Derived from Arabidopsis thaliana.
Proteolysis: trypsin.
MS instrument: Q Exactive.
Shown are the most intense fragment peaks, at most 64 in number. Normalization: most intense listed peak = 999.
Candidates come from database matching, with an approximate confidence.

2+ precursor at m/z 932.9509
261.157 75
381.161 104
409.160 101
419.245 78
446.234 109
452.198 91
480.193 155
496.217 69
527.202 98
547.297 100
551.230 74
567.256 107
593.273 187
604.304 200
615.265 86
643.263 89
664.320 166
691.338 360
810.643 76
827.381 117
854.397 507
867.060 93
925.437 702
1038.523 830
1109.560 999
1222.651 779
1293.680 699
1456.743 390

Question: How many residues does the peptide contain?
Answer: Residue count: 18.

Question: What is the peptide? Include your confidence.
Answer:
  YGGMYALALAYSGTANNK (confident)

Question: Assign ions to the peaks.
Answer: 261.157 (y2); 381.161 (a4); 409.160 (b4); 446.234 (y4); 604.304 (y6); 643.263 (b6); 691.338 (y7); 827.381 (b8); 854.397 (y8); 925.437 (y9); 1038.523 (y10); 1109.560 (y11); 1222.651 (y12); 1293.680 (y13); 1456.743 (y14)